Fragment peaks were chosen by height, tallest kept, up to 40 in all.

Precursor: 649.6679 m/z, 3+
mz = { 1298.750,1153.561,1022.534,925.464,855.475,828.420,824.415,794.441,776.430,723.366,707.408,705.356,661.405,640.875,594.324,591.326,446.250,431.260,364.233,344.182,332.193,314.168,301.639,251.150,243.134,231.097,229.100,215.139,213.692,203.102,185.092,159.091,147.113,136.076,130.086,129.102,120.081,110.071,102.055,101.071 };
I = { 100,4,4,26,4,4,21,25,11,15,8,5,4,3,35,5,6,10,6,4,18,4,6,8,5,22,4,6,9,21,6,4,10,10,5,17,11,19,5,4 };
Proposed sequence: TEILHLSPMTTEYVGQK (prob. 99%)
Modifications: none
Chemical formula: C86H139N21O28S
Calculated monoisotopic mass: 1945.9819 Da
Cleavages seen: 12 of 16
Neutral mass: 1945.982 Da
Residues whose order the peaks leave open: T1-E2, L4-H5, E12-Y13, G15-Q16
Peak annotations:
147.11: y1
332.19: y3
431.26: y4
723.37: y6
824.42: y7
925.46: y8
1153.56: y10
231.10: b2
344.18: b3
594.32: b5
707.41: b6
794.44: b7
446.25: b8++
1022.53: b9
129.10: y1-H2O
130.09: y1-NH3
705.36: y6-H2O
776.43: b7-H2O
203.10: a2
185.09: int SP
215.14: int EI-CO
229.10: int PM
243.13: int EI
251.15: int LH
364.23: int ILH
101.07: imm. Q
102.06: imm. E
110.07: imm. H
136.08: imm. Y

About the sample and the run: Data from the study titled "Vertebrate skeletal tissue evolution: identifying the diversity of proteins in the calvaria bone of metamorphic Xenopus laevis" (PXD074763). This one is from Xenopus laevis. Conditions of this sample: material: calvaria bone (frontoparietal); time: stage NF60 (metamorphic tadpole). Proteolytic enzyme: trypsin. The measurements were made on Q Exactive HF-X. Peaks come from MaxQuant's processed lists, in which most multiply charged fragments are given as 1+.